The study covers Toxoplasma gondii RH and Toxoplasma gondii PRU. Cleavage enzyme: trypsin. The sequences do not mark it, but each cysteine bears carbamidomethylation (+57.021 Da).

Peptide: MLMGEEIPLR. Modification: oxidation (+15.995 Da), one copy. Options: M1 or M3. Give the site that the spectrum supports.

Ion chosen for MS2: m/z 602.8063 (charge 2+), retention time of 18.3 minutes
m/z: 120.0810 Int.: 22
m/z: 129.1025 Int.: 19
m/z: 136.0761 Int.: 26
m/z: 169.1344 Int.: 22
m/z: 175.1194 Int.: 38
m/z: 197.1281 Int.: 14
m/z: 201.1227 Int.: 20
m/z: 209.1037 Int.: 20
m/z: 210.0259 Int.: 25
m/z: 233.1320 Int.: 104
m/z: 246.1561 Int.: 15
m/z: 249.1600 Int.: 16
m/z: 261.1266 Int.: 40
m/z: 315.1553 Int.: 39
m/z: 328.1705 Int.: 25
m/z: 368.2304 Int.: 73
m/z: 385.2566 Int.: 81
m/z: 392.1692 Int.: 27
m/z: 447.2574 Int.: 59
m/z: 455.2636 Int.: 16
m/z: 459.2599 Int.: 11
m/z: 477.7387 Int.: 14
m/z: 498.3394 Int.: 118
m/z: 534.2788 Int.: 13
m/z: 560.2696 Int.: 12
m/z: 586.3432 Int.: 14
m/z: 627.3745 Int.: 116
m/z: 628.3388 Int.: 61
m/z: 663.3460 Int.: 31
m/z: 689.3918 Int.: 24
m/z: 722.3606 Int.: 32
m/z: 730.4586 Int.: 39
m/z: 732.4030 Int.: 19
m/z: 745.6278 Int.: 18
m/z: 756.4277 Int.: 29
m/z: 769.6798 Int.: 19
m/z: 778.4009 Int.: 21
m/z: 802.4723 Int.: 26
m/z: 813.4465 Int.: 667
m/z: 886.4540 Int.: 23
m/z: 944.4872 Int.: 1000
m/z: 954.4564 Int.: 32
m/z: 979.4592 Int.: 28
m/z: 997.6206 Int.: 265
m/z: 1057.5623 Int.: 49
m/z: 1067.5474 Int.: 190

Localized to M1: M[Oxidation]LMGEEIPLR. A modification at M1 accounts for b2 at 261.1266, y8 at 944.4872 and y9 at 1057.5623, whereas one at M3 does not.

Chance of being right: 0.99
Assigned peaks:
175.1194 y1
197.1281 b2-CH4SO
233.1320 a2
261.1266 b2
328.1705 b3-CH4SO
368.2304 y3-NH3
385.2566 y3
392.1692 b3
498.3394 y4
627.3745 y5
756.4277 y6
813.4465 y7
944.4872 y8
1057.5623 y9